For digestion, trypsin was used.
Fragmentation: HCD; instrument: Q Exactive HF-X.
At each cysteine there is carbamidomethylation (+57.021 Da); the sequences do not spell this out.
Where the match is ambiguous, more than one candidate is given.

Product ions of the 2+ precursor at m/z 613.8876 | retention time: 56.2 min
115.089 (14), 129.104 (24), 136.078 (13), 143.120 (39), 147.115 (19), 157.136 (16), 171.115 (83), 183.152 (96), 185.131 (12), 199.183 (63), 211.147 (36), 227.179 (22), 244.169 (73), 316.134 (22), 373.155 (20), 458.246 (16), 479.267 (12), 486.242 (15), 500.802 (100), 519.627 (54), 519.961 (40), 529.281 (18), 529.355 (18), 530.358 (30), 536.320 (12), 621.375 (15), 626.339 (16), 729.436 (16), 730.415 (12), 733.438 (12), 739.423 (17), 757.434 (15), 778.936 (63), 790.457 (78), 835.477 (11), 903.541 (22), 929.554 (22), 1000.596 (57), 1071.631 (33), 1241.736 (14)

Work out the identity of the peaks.
147.115,y1
244.169,y2
733.438,y6
790.457,y7
903.541,y8
1000.596,y9
500.802,y9^2+
227.179,b2
129.104,y1-H2O
199.183,a2

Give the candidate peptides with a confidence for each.
LLPIGFQTIPK [99%]

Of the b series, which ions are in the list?
b2.

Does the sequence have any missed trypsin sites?
Zero missed sites.

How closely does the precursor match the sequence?
Using the theoretical m/z of 613.8790, one obtains an error of +14.0 ppm.